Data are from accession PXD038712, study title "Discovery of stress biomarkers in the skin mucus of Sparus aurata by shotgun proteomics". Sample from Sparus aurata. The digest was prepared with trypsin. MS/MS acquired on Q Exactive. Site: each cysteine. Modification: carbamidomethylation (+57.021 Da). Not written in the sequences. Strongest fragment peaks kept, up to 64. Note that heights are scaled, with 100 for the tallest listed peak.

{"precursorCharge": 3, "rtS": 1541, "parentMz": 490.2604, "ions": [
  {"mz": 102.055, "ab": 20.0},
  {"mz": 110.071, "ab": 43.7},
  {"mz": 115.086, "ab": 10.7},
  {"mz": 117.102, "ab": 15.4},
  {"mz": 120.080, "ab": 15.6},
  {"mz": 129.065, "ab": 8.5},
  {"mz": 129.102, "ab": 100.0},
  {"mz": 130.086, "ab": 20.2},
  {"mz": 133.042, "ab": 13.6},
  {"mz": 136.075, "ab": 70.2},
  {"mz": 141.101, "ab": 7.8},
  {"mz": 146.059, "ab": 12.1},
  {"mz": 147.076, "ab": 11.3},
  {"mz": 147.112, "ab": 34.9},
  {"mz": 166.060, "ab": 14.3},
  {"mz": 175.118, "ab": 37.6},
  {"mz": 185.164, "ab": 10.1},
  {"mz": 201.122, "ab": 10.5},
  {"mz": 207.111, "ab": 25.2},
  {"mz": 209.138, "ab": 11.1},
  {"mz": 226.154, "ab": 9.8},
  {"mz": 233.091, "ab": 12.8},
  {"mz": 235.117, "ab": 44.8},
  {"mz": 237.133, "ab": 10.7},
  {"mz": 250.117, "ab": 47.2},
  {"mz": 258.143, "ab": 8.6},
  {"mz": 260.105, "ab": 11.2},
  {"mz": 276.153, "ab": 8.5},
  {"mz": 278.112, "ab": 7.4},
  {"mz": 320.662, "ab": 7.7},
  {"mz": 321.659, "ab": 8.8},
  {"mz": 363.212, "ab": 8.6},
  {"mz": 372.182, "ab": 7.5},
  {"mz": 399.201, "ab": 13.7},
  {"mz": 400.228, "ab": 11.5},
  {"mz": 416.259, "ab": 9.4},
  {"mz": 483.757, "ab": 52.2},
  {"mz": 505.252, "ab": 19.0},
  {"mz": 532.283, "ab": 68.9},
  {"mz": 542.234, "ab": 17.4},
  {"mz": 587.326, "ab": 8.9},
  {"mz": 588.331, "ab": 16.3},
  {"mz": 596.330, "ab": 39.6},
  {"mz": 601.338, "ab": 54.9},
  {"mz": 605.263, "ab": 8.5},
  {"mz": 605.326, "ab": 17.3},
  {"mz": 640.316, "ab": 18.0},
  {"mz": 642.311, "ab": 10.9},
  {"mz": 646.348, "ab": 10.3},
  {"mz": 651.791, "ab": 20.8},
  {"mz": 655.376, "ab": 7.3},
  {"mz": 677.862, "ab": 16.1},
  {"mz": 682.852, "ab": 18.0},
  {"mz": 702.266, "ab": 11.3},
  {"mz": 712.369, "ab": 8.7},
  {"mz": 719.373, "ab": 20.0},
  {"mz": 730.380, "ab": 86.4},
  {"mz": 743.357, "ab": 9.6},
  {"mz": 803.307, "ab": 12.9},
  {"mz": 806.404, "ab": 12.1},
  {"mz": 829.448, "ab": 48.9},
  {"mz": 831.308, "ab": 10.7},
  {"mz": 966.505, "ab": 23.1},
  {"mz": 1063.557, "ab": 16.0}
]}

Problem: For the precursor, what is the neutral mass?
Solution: It is 1467.759 Da, since (m/z − 1.00728) × 3 gives that value.

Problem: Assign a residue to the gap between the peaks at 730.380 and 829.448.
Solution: The interval measures 99.068 and matches valine (V), residue mass 99.068.

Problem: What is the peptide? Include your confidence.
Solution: NYKPHVEGQQIR
P(correct): 0.99
Next best: none in contention

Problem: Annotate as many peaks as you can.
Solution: 102.055 immonium E; 110.071 immonium H; 136.075 immonium Y; 175.118 y1; 209.138 HV-CO internal; 226.154 KP internal; 235.117 PH internal; 237.133 HV internal; 250.117 a2; 260.105 b2-H2O; 278.112 b2; 320.662 b5 2+; 363.212 KPH internal; 416.259 y3; 483.757 y8 2+; 532.283 y9 2+; 587.326 y10-H2O 2+; 596.330 y10 2+; 601.338 y5; 640.316 b5; 677.862 y11 2+; 712.369 y6-H2O; 730.380 y6; 829.448 y7; 966.505 y8; 1063.557 y9